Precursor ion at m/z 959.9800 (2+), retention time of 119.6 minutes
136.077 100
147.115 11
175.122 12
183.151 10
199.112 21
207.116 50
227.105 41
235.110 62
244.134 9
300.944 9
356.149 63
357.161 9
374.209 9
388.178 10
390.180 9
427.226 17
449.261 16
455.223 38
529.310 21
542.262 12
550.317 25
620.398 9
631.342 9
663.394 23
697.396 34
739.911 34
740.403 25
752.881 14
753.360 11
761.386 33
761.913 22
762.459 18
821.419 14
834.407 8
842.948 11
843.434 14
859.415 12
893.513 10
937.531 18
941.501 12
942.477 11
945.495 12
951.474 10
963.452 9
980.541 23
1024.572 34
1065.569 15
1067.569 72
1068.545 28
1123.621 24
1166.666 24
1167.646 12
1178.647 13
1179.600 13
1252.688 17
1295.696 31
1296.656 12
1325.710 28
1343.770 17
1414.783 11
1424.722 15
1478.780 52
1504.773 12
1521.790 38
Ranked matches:
1. SFYPEEVSSMVLTK[Carbamyl]MK (fair, 80%)
2. SFYPEEVSSMVLTKMK[Carbamyl] (speculative, 5%)
Source protein: Heat shock cognate 71 kDa protein (HSPA8, P11142)
Precursor neutral mass: 1917.945 Da
Fragment assignments for the leading candidate:
y1 147.115
y3 449.261
y4 550.317
y5 663.394
y6 762.459
y7 893.513
y8 980.541
y9 1067.569
y11 1295.696
y12 1424.722
y13 1521.790
y13(2+) 761.386
b2 235.110
b14(2+) 821.419
y13-NH3 1504.773
y13-NH3(2+) 752.881
y14-NH3(2+) 834.407
a2 207.116
parent-NH3(2+) 951.474
internal-PEE 356.149
internal-PEEV 455.223
Y immonium 136.077

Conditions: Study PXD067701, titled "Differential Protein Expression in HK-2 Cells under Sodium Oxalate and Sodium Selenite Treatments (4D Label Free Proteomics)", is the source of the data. Species: Homo sapiens. Experimental condition: strain: HK-2; material: cells. Proteolysis was carried out with trypsin. Note that the data were acquired on Q Exactive with HCD fragmentation.